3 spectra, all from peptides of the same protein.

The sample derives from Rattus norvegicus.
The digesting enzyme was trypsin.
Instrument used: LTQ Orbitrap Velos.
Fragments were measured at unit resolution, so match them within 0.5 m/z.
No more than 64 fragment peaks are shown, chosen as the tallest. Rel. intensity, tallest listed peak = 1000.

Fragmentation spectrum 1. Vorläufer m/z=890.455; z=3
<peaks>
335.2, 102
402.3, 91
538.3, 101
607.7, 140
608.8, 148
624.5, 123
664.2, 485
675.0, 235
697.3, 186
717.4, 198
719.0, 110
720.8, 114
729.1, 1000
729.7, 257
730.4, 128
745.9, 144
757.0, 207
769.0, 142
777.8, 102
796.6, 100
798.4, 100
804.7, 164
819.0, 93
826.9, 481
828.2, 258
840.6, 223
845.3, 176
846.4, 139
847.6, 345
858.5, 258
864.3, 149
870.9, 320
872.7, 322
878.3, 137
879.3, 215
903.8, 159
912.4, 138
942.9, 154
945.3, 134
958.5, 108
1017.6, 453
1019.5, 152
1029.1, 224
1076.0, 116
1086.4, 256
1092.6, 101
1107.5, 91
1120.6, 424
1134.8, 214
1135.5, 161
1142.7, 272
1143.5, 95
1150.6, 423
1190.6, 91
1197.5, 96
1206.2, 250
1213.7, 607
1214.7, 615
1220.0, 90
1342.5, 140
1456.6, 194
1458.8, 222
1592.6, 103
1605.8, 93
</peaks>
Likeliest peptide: LQKQDGDRDSALEPVNGEVTDAALK
Confidence: confident, 99%
Explained peaks: 402.3 (y4), 607.7 (y12++ or b11++), 664.2 (b12++), 717.4 (y7), 729.1 (b13++), 757.0 (b21+++), 777.8 (b14++), 826.9 (b15++), 912.4 (b17++), 942.9 (y18++), 1017.6 (y10), 1029.1 (y20++), 1086.4 (y21++), 1134.8 (b21++), 1150.6 (y22++), 1213.7 (y12), 1214.7 (b11 or y23++), 1456.6 (b13)

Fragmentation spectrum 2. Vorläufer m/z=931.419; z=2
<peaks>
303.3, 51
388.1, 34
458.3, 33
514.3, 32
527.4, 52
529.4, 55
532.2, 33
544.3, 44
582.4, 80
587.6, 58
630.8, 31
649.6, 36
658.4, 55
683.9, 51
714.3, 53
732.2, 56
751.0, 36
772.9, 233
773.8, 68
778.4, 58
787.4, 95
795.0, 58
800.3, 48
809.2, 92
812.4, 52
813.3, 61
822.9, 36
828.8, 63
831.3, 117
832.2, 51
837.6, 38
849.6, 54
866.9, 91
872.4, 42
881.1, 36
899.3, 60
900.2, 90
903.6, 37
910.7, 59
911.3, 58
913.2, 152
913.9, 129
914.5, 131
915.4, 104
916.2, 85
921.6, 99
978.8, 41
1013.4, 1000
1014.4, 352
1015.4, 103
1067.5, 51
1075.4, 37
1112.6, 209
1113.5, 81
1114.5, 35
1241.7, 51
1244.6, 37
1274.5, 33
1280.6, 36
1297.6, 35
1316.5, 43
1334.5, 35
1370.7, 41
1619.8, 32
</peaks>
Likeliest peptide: TSESSEEVPEEEPEKR
Confidence: confident, 99%
Explained peaks: 303.3 (y2), 529.4 (y4), 658.4 (y5), 732.2 (b7-H2O), 772.9 (y13++), 787.4 (y6), 831.3 (b8-H2O), 832.2 (b8-H2O M+1), 881.1 (y15++), 899.3 (y7-NH3), 1013.4 (y8), 1014.4 (y8 M+1), 1075.4 (b10), 1112.6 (y9), 1113.5 (y9 M+1), 1241.7 (y10), 1370.7 (y11)

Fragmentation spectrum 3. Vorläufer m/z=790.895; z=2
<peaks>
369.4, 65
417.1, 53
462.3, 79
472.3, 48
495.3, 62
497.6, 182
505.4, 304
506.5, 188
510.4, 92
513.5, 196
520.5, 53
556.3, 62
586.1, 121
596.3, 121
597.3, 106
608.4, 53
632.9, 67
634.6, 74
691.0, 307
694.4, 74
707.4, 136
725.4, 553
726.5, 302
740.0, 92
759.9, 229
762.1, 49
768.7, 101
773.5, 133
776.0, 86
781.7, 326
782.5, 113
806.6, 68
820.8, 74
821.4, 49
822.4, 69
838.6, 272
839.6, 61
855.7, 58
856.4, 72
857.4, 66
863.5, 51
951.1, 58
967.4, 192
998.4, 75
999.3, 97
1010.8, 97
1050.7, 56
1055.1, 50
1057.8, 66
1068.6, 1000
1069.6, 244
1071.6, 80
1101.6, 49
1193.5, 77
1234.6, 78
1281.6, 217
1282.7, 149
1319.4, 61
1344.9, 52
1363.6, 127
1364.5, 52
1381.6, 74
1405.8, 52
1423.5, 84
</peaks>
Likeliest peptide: EAVNVTEISQYEAK
Confidence: confident, 99%
Explained peaks: 495.3 (b5-H2O), 510.4 (y4), 513.5 (b5), 596.3 (b6-H2O), 691.0 (y12++), 707.4 (y6-H2O), 725.4 (y6), 726.5 (y6 M+1), 781.7 (p-H2O++), 821.4 (y7-NH3), 838.6 (y7), 856.4 (b8), 967.4 (y8), 1068.6 (y9), 1069.6 (y9 M+1), 1071.6 (b10), 1234.6 (b11), 1281.6 (y11), 1282.7 (y11 M+1), 1363.6 (b12), 1364.5 (b12 M+1)

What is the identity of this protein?
Family with sequence similarity 169, member A (Fam169a, A0A8I6G2A6).

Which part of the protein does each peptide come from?
EAVNVTEISQYEAK (264-277), TSESSEEVPEEEPEKR (376-391), LQKQDGDRDSALEPVNGEVTDAALK (414-438).

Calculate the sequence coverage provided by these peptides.
Residues covered: 55; residues in the protein: 666; coverage: 8%.